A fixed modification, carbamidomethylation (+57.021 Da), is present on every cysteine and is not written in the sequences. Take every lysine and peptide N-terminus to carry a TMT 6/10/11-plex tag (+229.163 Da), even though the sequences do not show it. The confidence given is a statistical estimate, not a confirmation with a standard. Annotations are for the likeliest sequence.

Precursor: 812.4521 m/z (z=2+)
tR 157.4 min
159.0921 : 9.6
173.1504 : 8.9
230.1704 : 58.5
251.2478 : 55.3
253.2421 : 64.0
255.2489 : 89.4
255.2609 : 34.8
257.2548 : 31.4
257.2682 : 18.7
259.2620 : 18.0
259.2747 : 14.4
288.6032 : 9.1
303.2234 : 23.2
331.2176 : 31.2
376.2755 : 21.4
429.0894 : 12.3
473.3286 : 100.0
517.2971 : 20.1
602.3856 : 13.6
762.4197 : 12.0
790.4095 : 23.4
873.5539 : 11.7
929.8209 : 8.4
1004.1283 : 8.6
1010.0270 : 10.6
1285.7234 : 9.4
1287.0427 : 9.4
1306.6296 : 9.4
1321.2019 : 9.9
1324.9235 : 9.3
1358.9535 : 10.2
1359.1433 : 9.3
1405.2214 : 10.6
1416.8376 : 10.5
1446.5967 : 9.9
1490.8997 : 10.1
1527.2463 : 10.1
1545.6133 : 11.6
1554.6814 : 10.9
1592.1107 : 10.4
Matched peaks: {"y1": 376.2755, "y2": 473.3286, "b1": 331.2176, "b2": 517.2971, "b4": 790.4095, "a1": 303.2234, "a3": 602.3856, "a4": 762.4197, "W immonium": 159.0921, "whole tag": 230.1704}
Proposed peptides:
1) TWLCVFDPK - secure
Formula: C71[13C]8H120N14[15N]2O18S | Monoisotopic mass: 1622.8896 Da | Error: +0.0 ppm | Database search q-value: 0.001 | Order not fixed by the main ion series: L3-C4, V5-D7

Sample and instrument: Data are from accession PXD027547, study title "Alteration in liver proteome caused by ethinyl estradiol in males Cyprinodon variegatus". The analysed material came from Cyprinodon variegatus. Digestion enzyme: trypsin. Run on LTQ Orbitrap Elite.